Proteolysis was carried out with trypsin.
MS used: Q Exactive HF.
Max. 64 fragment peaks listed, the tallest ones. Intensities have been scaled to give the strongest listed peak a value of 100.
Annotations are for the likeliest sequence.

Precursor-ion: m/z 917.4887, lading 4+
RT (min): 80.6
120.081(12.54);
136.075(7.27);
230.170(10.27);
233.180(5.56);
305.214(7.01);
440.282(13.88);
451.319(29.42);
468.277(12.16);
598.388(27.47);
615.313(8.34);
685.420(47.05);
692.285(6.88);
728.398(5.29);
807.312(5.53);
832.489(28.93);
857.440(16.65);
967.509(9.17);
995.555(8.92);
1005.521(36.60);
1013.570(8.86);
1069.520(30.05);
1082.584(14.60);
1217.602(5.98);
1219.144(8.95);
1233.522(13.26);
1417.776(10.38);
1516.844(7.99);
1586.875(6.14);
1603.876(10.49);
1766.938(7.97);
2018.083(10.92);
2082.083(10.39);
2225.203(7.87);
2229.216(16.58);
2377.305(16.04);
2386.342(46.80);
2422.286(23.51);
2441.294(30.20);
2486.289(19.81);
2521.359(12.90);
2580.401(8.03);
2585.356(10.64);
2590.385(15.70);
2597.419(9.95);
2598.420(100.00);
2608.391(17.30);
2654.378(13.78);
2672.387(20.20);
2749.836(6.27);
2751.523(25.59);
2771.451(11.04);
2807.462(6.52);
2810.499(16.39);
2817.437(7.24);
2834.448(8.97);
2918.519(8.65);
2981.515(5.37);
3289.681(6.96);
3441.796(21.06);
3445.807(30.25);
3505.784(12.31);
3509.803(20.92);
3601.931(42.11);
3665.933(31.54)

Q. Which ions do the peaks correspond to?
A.
y1: 451.319
y2: 598.388
y3: 685.420
y4: 832.489
y5: 995.555
y6: 1082.584
y14: 2386.342
y16: 2598.420
y18: 2810.499
b1: 468.277
b2: 615.313
b3: 728.398
b4: 857.440
b6: 1069.520
b12: 2082.083
b15: 2486.289
b16: 2585.356
b17: 2672.387
y16-H2O: 2580.401
b6-CH4SO: 1005.521
b8-CH4SO: 1217.602
b12-CH4SO: 2018.083
b15-CH4SO: 2422.286
b16-CH4SO: 2521.359
b17-CH4SO: 2608.391
b17-H2O: 2654.378
b18-CH4SO: 2771.451
b18-H2O: 2817.437
b19-CH4SO: 2918.519
a1: 440.282
int(PDPDK[+304.2071]R): 1013.570
imm F: 120.081
imm Y: 136.075
tag ion: 305.214

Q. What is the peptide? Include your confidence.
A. [+304.2071]-YM[+15.9949]LEPDPDK[+304.2071]RPDIYQVSYFSFK[+304.2071], probability 99%

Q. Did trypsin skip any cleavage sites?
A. Total missed: 1 (after K9).